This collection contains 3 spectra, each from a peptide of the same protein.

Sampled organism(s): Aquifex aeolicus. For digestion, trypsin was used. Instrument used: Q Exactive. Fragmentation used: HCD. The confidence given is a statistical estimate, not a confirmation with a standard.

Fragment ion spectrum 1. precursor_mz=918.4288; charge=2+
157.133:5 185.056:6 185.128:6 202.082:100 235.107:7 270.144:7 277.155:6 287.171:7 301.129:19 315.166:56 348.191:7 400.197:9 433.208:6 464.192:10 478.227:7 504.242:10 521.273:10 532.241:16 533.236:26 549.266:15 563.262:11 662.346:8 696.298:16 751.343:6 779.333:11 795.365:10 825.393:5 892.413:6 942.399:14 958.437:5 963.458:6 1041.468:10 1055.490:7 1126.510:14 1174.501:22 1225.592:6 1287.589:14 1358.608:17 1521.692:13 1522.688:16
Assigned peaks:
533.236  y4
696.298  y5 +Y
795.365  y6 +V
958.437  y7 +Y
1174.501  y9 +SE
1287.589  y10 +I
1358.608  y11 +A
1521.692  y12 +Y
202.082  b2 +SN
315.166  b3 +I
478.227  b4 +Y
549.266  b5 +A
662.346  b6 +I
185.056  b2-NH3
532.241  b5-NH3
287.171  a3
521.273  a5
157.133  int(AI-CO)
185.128  int(AI)
235.107  int(YA)
277.155  int(IY)
301.129  int(YH)
348.191  int(IYA)
400.197  int(VYH)
464.192  int(YHY)
563.262  int(YVYH)
1522.688  y12+i
ID: SNIYAISEYVYHYVD
Match confidence: 99%

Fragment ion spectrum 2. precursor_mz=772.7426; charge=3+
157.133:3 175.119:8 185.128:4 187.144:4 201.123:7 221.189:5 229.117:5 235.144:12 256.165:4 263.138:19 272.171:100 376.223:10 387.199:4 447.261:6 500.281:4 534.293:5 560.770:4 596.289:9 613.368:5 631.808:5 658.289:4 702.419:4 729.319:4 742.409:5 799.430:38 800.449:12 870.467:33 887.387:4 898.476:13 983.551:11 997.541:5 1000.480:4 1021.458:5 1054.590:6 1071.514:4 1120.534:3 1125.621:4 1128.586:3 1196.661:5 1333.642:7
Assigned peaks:
175.119  y1 +R
272.171  y2 +P
387.199  y3 +D
500.281  y4 +I
613.368  y5 +I
742.409  y6 +E
799.430  y7 +G
870.467  y8 +A
983.551  y9 +I
1054.590  y10 +A
1125.621  y11 +A
1196.661  y12 +A
263.138  b2 +VY
376.223  b3 +L
447.261  b4 +A
534.293  b5 +S
1021.458  b9
1120.534  b10 +V
1333.642  b13 +AAA
235.144  a2
157.133  int(LA-CO)
185.128  int(LA)
201.123  int(ID-CO)
229.117  int(ID)
256.165  int(AAI)
658.289  int(PETC(cam)VA)
ID: VYLASPETC(cam)VAAAIAGEIIDPR
Match confidence: 90%

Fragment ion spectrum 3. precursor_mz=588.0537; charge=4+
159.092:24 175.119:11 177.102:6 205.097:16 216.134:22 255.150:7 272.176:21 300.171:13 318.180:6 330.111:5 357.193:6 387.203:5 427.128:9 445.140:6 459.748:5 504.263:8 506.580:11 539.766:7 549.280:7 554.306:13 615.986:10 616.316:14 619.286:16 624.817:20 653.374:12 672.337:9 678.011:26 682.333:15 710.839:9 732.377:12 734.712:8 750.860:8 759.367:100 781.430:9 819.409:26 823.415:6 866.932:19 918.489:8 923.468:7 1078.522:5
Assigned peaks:
175.119  y1 +R
554.306  y4 +HLE
653.374  y5 +V
781.430  y6 +Q
918.489  y7 +H
459.748  y7^2
1078.522  y8 +C(cam)
539.766  y8^2
624.817  y10^2 +GI
682.333  y11^2 +N(deam)
710.839  y12^2 +G
759.367  y13^2 +P
506.580  y13^3
823.415  y14^2 +K
549.280  y14^3
866.932  y15^2 +S
923.468  y16^2 +L
615.986  y16^3
678.011  y17^3 +W
734.712  y19^3 +GI
205.097  b2 +FG
318.180  b3 +I
504.263  b4 +W
750.860  y13-NH3^2
300.171  b3-H2O
177.102  a2
216.134  int(SK)
357.193  int(GIW)
387.203  int(WLS)
159.092  imm(W)
616.316  y16^3+i
ID: FGIWLSKPGN(deam)GIC(cam)HQVHLER
Match confidence: 99%

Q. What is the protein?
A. Aconitate hydratase A (aco, O67656).

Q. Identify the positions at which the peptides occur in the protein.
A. FGIWLSKPGNGICHQVHLER (89-108), VYLASPETCVAAAIAGEIIDPR (393-414), SNIYAISEYVYHYVD (502-516).

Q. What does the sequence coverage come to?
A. 57 of the 659 residues, or 9%.